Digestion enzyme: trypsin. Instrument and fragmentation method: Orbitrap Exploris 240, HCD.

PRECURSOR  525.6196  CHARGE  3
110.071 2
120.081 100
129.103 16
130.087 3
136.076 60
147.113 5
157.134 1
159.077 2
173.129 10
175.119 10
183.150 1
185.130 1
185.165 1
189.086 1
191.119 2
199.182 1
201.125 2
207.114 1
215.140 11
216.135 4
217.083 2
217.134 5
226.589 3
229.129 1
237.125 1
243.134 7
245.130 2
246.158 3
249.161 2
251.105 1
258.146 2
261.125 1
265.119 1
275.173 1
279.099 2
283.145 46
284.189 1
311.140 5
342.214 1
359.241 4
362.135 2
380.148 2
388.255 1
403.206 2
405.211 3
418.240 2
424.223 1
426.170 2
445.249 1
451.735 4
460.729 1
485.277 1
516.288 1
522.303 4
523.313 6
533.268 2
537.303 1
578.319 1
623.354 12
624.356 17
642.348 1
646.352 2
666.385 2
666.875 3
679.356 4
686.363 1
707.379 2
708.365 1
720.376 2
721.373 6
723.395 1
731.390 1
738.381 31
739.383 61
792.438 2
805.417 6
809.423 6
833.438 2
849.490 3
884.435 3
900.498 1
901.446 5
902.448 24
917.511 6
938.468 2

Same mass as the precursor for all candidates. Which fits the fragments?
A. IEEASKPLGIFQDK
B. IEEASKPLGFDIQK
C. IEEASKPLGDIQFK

B (IEEASKPLGFDIQK). Matched b and y ions stand at 7 for A, 9 for B and 7 for C.

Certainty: confident
Assignments: 120.081 (immonium F), 129.103 (y(1)-H2O), 130.087 (y(1)-NH3), 147.113 (y(1)), 215.140 (a(2)), 243.134 (b(2)), 258.146 (y(2)-NH3), 275.173 (y(2)), 388.255 (y(3)), 485.277 (y(4)-H2O), 523.313 (y(9)²⁺), 666.875 (y(12)²⁺), 707.379 (y(6)), 731.390 (y(13)²⁺), 738.381 (b(7)-NH3), 900.498 (y(8)-NH3), 917.511 (y(8))
Apparently also in the isolation window: FYDTYIAR, 2+, precursor 524.76. Ions: 175.119 (y(1)), 246.158 (y(2)), 311.140 (b(2)), 359.241 (y(3)), 426.170 (b(3)), 522.303 (y(4)), 623.354 (y(5)), 901.446 (y(7))